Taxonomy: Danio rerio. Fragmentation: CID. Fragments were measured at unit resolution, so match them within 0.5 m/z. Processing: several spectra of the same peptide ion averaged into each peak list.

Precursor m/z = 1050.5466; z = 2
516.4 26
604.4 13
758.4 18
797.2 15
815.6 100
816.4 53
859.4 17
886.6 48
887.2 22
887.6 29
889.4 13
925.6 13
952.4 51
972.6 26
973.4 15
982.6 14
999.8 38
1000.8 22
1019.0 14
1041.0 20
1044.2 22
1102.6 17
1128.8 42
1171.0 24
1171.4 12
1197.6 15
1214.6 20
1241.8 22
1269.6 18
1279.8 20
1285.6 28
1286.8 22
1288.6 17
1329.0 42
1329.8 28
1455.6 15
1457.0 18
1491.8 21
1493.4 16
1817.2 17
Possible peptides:
- DPAPDLYSLELAGLEEIVR [confident]
Elemental formula: C94H150N22O32; Calculated mass: 2099.0787 Da; Explained intensity: 61%; Bond coverage: 11 of 18; Order not fixed by the main ion series: D1-A3, P4-L6, E16-R19
Interpreted peaks: 516.4 is y4; 758.4 is y6 +LE; 815.6 is y7 +G; 886.6 is y8 +A; 999.8 is y9 +L; 1128.8 is y10 +E; 1241.8 is y11 +L; 1329.0 is y12 +S; 1491.8 is y13 +Y; 1817.2 is y16 +PDL; 859.4 is b8; 972.6 is b9 +L; 1214.6 is b11 +EL; 1285.6 is b12 +A; 1455.6 is b14 +GL; 982.6 is y9-NH3; 816.4 is y7 isotope; 973.4 is b9 isotope; 1000.8 is y9 isotope; 1329.8 is y12 isotope